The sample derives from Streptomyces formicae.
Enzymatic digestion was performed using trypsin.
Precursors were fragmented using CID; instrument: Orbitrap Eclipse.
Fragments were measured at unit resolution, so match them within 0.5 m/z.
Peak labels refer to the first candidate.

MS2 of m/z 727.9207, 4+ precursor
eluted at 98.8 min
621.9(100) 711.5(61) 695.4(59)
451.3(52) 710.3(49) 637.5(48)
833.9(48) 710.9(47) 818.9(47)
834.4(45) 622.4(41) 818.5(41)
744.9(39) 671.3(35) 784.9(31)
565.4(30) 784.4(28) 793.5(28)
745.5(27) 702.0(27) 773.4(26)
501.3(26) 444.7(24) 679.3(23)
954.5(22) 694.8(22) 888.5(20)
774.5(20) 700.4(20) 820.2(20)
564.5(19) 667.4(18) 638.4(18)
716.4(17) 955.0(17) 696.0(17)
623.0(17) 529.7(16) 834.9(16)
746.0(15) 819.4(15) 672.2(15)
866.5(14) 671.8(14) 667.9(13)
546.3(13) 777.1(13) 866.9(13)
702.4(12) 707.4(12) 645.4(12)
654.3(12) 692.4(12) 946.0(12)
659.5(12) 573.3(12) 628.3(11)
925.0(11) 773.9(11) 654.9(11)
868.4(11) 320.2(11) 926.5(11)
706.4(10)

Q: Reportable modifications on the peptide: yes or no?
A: Yes. The peptide carries the following: a TMTpro tag on the N-terminus and a TMTpro tag on K22.

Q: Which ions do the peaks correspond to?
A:
mz,ion
451.3,y1
564.5,y2
621.9,y8 2+
637.5,b11 2+
645.4,b4
659.5,y3-H2O
702.4,b5
710.9,b12 2+
784.4,b13 2+
818.9,y11 2+
833.9,b14 2+
888.5,b7
954.5,y14 2+

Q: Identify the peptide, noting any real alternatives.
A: (tmtpro)-GLAVGDALGSQFFVPAHYPLLK(tmtpro) [almost certain, 99%]

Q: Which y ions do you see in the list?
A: y1, y2, y8, y11 and y14.